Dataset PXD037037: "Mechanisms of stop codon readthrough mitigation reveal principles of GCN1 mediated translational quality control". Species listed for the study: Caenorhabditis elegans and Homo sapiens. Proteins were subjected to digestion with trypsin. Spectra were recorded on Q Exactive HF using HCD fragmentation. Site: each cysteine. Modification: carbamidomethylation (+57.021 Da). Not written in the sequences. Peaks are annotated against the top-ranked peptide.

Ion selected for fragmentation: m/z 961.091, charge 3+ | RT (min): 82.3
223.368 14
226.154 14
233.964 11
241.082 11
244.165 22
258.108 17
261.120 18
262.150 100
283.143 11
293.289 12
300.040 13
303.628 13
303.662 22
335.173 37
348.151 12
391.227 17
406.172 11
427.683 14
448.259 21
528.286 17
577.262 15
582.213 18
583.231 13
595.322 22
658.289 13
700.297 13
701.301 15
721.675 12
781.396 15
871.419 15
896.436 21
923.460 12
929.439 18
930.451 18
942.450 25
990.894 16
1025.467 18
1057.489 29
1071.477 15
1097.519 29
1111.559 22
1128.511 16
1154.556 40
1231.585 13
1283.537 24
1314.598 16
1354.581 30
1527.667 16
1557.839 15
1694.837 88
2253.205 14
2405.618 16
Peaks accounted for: 335.173 -> y3; 448.259 -> y4; 595.322 -> y5; 781.396 -> y7; 1025.467 -> y9; 1283.537 -> y11; 1354.581 -> y12; 528.286 -> b4; 871.419 -> b7; 942.450 -> b8; 1057.489 -> b9; 1128.511 -> b10; 1314.598 -> b12; 1527.667 -> b15; 258.108 -> internal ADA
Likeliest peptide: LREEEVDADAADAAAAEEEDGEFLGMK
How sure: 0.99
Chemical formula: C119H185N31O50S
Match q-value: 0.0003
From protein: Protein YIPF3 (YIPF3, Q9GZM5)
Species: Homo sapiens
Residues the ladder does not order: L1-E4, E5-D7, A11-D12, E19-D20, G21-E22, G25-K27